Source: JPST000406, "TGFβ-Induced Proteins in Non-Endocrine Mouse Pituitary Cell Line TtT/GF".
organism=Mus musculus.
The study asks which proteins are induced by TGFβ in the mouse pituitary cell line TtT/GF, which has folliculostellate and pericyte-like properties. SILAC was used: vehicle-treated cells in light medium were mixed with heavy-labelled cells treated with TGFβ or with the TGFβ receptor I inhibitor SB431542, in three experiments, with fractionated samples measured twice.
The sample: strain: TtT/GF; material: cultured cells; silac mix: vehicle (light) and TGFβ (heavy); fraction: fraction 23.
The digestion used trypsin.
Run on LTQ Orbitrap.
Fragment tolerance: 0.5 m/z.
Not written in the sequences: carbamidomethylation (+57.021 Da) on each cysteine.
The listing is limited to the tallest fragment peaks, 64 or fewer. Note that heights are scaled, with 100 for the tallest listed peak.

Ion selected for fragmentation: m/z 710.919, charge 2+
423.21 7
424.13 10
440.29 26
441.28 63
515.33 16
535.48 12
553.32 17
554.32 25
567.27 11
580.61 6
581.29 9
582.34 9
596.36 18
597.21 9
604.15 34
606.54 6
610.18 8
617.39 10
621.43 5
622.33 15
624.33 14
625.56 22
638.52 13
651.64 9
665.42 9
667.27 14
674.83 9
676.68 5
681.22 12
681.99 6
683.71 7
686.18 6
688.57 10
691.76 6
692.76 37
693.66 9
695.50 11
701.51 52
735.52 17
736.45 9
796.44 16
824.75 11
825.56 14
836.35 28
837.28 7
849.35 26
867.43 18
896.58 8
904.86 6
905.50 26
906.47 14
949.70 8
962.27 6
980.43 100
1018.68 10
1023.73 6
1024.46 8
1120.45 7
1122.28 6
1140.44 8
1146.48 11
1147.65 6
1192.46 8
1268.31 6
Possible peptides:
1. VVVVQAISALCQK(+6), very high
PTMs: a heavy SILAC label on K13 | Elemental formula: C56[13C]6H111N17O18S | Calculated monoisotopic mass: 1419.8215 Da | Share of listed intensity explained: 39% | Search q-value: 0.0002 | Taxon: Mus musculus | Stretches of unproven order: I7-S8, Q12-K13
Fragment matches:
y3	441.28
y4	554.32
y5	625.56
y7	825.56
y8	896.58
y9	1024.46
b6	596.36
b8	796.44
b9	867.43
b10	980.43
b11	1140.44
y3-H2O	423.21
y3-NH3	424.13
precursor-H2O++	701.51
b6 iso1	597.21